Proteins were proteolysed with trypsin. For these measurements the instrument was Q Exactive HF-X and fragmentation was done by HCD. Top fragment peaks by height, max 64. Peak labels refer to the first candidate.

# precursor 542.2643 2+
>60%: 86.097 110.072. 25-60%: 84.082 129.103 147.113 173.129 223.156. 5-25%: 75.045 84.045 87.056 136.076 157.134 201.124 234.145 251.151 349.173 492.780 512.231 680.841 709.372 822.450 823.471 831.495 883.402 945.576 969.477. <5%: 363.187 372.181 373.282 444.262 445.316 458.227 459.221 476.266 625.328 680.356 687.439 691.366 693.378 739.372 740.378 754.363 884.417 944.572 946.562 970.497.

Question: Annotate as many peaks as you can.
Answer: {"imm. E-H2O": 84.045, "imm. K-NH3": 84.082, "imm. L/I": 86.097, "y1-H2O": 129.103, "imm. Y": 136.076, "y1": 147.113, "a2": 173.129, "b2": 201.124, "y2": 234.145, "y3": 349.173, "y4": 512.231, "y6": 754.363, "y7": 883.402}

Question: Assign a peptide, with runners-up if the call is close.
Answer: SIEEIYDSK
Assignment confidence: almost certain, 99%

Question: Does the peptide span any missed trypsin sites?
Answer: No, none.

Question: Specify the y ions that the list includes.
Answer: y1, y2, y3, y4, y6 and y7.

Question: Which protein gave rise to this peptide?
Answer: Bifunctional glucose-6-phosphate 1-dehydrogenase/6-phosphogluconolactonase (GluPho, Q8IKU0), residues 315 to 323.

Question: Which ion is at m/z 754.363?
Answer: m/z 754.363 = y6; the last 6 residues (EIYDSK), charge 1+.